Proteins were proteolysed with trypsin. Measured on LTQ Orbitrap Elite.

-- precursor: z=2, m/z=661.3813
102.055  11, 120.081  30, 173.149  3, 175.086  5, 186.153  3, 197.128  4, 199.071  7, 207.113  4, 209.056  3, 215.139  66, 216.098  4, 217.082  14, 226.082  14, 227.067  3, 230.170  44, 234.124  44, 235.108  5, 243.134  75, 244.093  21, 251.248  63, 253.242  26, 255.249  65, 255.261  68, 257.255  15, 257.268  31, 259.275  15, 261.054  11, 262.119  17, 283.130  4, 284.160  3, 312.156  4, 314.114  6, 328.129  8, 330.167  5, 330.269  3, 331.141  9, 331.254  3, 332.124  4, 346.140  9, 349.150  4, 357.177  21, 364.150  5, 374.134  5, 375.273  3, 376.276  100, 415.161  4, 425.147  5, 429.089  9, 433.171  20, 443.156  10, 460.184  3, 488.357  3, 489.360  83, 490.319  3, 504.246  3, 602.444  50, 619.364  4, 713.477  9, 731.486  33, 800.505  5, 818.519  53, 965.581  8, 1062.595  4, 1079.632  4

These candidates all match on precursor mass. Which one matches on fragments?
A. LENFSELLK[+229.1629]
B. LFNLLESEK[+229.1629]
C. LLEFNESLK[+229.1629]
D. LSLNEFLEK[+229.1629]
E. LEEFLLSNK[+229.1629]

LENFSELLK[+229.1629], labeled A.

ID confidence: near certain, 99%
Peak annotations:
102.055  imm. E
120.081  imm. F
199.071  int(SE-H2O)
207.113  int(FS-CO)
215.139  a(2)
216.098  int(EN-CO)
217.082  int(SE)
226.082  int(EN-H2O)
230.170  tag ion
234.124  int(NF-CO)
235.108  int(FS)
243.134  b(2)
244.093  int(EN)
262.119  int(NF)
312.156  int(SEL-H2O)
330.167  int(SEL)
331.141  int(NFS-H2O)
346.140  int(FSE-H2O)
349.150  int(NFS)
357.177  b(3)
364.150  int(FSE)
376.276  y(1)
489.360  y(2)
504.246  b(4)
602.444  y(3)
713.477  y(4)-H2O
731.486  y(4)
800.505  y(5)-H2O
818.519  y(5)
965.581  y(6)
1062.595  y(7)-NH3
1079.632  y(7)